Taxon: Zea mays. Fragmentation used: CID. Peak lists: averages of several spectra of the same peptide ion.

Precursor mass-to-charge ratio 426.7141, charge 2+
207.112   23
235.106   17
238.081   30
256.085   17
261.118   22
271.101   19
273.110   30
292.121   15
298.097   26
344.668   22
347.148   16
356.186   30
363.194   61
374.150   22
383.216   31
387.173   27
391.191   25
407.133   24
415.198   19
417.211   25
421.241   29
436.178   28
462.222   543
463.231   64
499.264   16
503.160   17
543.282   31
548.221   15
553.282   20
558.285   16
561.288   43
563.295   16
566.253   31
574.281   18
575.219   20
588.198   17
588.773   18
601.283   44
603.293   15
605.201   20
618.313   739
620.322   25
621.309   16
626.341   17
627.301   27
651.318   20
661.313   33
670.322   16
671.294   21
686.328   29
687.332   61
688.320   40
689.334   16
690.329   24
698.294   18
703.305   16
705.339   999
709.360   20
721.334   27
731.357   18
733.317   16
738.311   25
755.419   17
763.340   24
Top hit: FSGVATDR, probability 0.99
Modified residues: none; Explained intensity: 74%; Order not shown by the fragments: D7-R8
Identified fragments:
y5+ 561.288
y6+ 618.313
y7+ 705.339
b2+ 235.106
b3+ 292.121
b4+ 391.191
b5+ 462.222
b6+ 563.295
y2-NH3+ 273.110
y3-NH3+ 374.150
y5-H2O+ 543.282
y6-NH3+ 601.283
y7-H2O+ 687.332
y7-NH3+ 688.320
y7-NH3++ 344.668
a2+ 207.112
a4+ 363.194
b5+ M+1 463.231
y7-NH3+ M+1 689.334